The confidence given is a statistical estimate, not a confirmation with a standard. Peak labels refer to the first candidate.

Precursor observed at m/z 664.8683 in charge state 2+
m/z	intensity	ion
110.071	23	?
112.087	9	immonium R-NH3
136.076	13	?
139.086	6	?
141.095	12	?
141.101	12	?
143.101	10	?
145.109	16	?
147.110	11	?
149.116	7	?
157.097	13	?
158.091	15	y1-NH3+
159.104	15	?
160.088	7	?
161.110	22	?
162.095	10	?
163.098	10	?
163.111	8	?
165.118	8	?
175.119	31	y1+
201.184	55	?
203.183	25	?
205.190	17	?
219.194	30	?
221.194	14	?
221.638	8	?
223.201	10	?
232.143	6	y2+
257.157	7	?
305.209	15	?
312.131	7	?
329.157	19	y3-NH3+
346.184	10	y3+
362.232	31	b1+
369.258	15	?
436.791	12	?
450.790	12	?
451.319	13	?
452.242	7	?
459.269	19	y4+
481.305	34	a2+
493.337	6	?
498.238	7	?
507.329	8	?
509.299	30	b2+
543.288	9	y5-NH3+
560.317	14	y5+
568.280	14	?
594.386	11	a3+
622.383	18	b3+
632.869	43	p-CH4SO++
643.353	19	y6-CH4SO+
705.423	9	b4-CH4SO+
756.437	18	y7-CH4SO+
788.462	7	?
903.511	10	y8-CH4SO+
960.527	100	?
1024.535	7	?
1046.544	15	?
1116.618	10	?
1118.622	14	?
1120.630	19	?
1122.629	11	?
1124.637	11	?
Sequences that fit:
1. (itraq8)-GFLM(ox)TINGR (0.99)
PTMs: an iTRAQ 8-plex tag on the N-terminus and oxidation on M4
Molecular formula: C51[13C]7H97N16[15N]O16S
Mass error: -0.3 ppm
Backbone bonds with an ion: 8 of 8
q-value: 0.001
Taxon: Phaeodactylum tricornutum
Order not shown by the fragments: none

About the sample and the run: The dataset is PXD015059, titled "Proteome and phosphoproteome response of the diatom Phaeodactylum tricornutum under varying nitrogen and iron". The sample derives from Phaeodactylum tricornutum. Conditions of this sample: material: cells. The digesting enzyme was trypsin. Instrument = LTQ Orbitrap Velos.